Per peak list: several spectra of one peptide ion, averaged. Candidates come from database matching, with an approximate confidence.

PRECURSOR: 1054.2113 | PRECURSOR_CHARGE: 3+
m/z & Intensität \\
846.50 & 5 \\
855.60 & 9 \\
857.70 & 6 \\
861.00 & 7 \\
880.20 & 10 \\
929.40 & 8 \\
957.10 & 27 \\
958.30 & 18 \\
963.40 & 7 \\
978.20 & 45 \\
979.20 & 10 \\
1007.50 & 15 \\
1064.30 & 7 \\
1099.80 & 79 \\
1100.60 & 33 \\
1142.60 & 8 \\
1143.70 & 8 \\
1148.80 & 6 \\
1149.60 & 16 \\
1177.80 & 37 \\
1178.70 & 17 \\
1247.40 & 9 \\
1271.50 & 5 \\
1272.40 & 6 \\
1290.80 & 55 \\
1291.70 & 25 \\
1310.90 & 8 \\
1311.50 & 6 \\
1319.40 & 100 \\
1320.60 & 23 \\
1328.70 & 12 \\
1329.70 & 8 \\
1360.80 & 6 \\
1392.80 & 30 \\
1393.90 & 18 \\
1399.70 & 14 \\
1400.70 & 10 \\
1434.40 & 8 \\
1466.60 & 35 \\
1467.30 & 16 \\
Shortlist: {"TQFM(ox)GPEGVANVSLSNIAGESAEGLLVTKPK": "very high, 99%"}
Chemical formula: C137H226N36O47S | Backbone bonds with an ion: 16 of 30 | Protein: Leu/Ile/Val-binding protein (livJ, P0AD96)
Ion assignments: 855.60: y8; 1142.60: y11; 1271.50: y12; 1328.70: y13; 1399.70: y14; 857.70: y17^2; 1007.50: y20^2; 1064.30: y21^2; 1099.80: y22^2; 1149.60: y23^2; 1177.80: y24^2; 1290.80: y26^2; 861.00: y26^3; 1319.40: y27^2; 1392.80: y28^2; 1466.60: y29^2; 978.20: y29^3; 963.40: b9; 1247.40: b12; 1329.70: y13 iso1; 1400.70: y14 iso1

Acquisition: Sampled organism(s): Escherichia coli. Acquired with CID fragmentation. Fragment masses are of low resolution, good to about 0.5 m/z.